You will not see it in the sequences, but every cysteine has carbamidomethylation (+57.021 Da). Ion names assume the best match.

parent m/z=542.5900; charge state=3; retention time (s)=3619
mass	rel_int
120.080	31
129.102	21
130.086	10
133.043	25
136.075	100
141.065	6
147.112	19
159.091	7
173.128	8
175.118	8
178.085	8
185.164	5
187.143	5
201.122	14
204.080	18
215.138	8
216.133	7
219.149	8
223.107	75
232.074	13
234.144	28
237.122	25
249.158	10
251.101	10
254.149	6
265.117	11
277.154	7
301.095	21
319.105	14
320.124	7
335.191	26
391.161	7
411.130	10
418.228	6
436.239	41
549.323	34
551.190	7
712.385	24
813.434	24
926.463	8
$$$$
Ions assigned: y1 147.112; y2 234.144; y3 335.191; y4 436.239; y5 549.323; y6 712.385; y7 813.434; b2 251.101; b3 411.130; y1-H2O 129.102; y1-NH3 130.086; y2-H2O 216.133; y4-H2O 418.228; y8-H2O 926.463; b5-H2O 551.190; a2 223.107; internal SL-CO 173.128; internal LT-CO 187.143; internal SL 201.122; internal CA-CO 204.080; internal LT 215.138; internal CA 232.074; internal TY-CO 237.122; internal YL-CO 249.158; internal TY 265.117; internal YL 277.154; internal CAS-H2O 301.095; internal CAS 319.105; imm(C(cam)) 133.043; imm(Y) 136.075
Suggested sequence: SYCASLMTYLTTSK (prob. 99%)
Modified residues: only the fixed ones
Molecular formula: C70H112N16O24S2
Theoretical neutral mass: 1624.7477 Da
Share of listed intensity explained: 87%
Bond coverage: 9 of 13
Protein: ATP synthase subunit alpha, chloroplastic (atpA, A0T0F1)
Organism: Phaeodactylum tricornutum

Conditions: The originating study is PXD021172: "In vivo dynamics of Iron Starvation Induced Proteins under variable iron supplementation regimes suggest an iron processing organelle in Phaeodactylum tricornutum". Species of origin: Phaeodactylum tricornutum. Conditions of this sample: material: cells. The digestion used trypsin. MS/MS acquired on Q Exactive Plus.